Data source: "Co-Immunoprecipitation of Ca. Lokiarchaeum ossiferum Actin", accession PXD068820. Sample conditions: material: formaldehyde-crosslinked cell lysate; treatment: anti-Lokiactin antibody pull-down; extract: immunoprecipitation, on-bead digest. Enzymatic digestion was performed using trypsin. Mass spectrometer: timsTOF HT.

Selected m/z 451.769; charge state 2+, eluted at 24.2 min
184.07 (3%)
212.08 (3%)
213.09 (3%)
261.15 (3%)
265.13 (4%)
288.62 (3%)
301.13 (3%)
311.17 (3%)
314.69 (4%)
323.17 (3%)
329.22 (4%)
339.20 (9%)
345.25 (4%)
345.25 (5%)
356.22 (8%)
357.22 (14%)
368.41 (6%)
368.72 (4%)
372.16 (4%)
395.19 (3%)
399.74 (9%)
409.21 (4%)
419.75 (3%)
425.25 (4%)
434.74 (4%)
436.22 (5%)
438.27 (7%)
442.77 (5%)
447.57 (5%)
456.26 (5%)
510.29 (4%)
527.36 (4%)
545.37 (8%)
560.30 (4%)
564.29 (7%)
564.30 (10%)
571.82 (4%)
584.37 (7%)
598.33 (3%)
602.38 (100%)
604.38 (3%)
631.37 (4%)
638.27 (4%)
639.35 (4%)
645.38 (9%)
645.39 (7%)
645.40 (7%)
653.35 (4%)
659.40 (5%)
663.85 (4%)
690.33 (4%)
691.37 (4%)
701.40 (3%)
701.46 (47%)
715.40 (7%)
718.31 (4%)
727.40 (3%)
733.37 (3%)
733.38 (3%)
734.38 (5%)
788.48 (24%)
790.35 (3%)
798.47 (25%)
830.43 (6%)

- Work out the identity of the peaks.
  184.07  b2-H2O
345.25  y3
442.77  p-H2O²⁺
527.36  y5-H2O
545.37  y5
584.37  y6-H2O
602.38  y6
639.35  b7-H2O
701.46  y7
788.48  y8

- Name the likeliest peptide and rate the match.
  * NSVGTVVVK - 99%

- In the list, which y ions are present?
  y3, y5, y6, y7 and y8.

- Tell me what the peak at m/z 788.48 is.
  The annotation at m/z 788.48 is y8, which stands for the last 8 residues (SVGTVVVK), charge 1+.

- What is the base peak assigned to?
  At m/z 602.38 the ion is y6, which denotes the last 6 residues (GTVVVK), charge 1+.

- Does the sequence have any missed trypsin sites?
  Zero missed sites.